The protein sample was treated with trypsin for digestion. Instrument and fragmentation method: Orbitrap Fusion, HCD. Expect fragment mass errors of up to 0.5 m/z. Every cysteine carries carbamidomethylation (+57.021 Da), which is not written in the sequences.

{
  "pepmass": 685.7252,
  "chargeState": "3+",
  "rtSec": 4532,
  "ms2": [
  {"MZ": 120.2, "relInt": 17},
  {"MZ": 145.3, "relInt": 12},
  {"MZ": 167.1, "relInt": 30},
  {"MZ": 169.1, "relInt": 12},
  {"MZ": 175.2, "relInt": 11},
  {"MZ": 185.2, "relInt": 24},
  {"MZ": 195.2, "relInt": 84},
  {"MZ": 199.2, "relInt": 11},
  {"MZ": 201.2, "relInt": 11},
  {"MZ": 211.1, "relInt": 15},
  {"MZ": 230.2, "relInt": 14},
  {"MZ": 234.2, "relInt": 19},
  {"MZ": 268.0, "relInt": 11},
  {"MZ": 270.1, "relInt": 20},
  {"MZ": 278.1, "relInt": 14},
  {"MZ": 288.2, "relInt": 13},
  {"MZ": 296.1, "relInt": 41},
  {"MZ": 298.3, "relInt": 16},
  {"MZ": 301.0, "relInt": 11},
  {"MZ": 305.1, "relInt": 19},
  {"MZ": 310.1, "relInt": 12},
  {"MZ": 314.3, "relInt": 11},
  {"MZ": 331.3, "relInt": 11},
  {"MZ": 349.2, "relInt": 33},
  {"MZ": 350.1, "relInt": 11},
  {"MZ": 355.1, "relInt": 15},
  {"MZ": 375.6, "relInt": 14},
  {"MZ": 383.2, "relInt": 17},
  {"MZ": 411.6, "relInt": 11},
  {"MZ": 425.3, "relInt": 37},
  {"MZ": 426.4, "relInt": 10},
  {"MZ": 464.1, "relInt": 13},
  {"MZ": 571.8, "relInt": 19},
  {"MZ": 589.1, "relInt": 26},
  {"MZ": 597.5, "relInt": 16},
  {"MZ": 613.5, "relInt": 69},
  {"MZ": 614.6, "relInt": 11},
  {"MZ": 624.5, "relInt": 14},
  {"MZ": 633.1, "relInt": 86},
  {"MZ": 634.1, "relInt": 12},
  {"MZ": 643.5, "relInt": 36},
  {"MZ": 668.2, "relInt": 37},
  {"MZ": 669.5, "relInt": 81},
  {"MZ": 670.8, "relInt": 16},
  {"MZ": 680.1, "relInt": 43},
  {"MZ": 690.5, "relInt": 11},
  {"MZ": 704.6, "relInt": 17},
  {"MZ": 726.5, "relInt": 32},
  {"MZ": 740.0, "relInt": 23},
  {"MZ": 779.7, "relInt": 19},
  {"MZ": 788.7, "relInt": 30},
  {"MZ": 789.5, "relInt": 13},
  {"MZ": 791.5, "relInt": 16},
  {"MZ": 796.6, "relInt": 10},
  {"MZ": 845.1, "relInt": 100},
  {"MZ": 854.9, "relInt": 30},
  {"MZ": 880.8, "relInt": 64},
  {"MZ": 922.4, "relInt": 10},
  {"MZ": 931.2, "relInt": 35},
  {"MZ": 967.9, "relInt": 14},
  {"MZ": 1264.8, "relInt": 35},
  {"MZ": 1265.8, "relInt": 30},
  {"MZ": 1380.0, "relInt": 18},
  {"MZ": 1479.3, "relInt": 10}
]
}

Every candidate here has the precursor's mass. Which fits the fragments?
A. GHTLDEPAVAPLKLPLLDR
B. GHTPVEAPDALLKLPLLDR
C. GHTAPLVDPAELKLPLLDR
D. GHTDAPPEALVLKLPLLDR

C, GHTAPLVDPAELKLPLLDR.

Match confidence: 99%
Peaks accounted for: 175.2: y(1), 613.5: y(5), 726.5: y(6), 854.9: y(7), 967.9: y(8), 1264.8: y(11), 633.1: y(11)(2+), 1380.0: y(12), 690.5: y(12)(2+), 740.0: y(13)(2+), 796.6: y(14)(2+), 845.1: y(15)(2+), 880.8: y(16)(2+), 931.2: y(17)(2+), 195.2: b(2), 296.1: b(3), 464.1: b(5), 791.5: b(8), 278.1: b(3)-H2O, 349.2: b(4)-H2O, 167.1: a(2), 680.1: precursor-H2O(3+), 350.1: b(4)-H2O iso1, 614.6: y(5) iso1, 1265.8: y(11) iso1